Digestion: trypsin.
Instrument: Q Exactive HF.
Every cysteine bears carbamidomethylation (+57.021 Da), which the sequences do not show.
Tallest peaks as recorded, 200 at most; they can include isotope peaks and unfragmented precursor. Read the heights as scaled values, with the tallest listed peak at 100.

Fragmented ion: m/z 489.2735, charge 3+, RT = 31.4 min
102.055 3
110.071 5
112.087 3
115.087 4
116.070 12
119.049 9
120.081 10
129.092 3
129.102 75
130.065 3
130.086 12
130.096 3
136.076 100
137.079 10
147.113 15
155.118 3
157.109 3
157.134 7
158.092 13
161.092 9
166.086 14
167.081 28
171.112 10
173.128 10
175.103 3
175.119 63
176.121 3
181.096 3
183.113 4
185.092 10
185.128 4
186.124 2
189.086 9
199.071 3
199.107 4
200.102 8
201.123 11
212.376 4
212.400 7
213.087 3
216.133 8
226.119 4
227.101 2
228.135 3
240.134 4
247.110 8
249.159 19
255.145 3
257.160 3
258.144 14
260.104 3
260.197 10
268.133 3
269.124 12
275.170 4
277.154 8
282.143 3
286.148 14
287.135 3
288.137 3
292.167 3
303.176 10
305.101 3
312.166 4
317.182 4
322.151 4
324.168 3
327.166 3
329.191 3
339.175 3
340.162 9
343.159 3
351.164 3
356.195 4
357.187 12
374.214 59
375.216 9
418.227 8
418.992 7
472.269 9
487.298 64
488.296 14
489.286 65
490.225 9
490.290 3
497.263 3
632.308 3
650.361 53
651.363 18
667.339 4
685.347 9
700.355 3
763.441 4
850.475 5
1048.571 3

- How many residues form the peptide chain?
  Number of residues: 13.

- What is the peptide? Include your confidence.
  TSKTPTSLYLAQR [0.99]

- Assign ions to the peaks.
  immonium R-NH3: 112.09
immonium Y: 136.08
immonium Y isotope: 137.08
y1-H2O: 157.11
int. LA-CO: 157.13
y1-NH3: 158.09
a2: 161.09
int. TP-CO: 171.11
int. SL-CO: 173.13
y1: 175.12
y1 isotope: 176.12
int. TP-H2O: 181.10
int. SL-H2O: 183.11
int. LA: 185.13
b2: 189.09
int. TP: 199.11
int. AQ: 200.10
int. SL: 201.12
int. SK: 216.13
int. LY-CO: 249.16
b5++: 258.14
int. LY: 277.15
y2-NH3: 286.15
y2: 303.18
b3: 317.18
y3-NH3: 357.19
y3: 374.21
y3 isotope: 375.22
b4: 418.23
y4: 487.30
y4 isotope: 488.30
y5: 650.36
y5 isotope: 651.36
b7-H2O: 685.35
y6: 763.44
y7: 850.48
y9: 1048.57

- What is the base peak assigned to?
  It is immonium Y at m/z 136.076: the immonium ion of tyrosine.

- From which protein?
  Putative pyruvate, phosphate dikinase regulatory protein (SAMN04488557_3250, A0A1I7NSM1, Hyphomicrobium facile), residues 156 to 168 (other genes whose proteins hold it: 1).

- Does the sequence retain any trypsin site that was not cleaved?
  1 missed: after K3.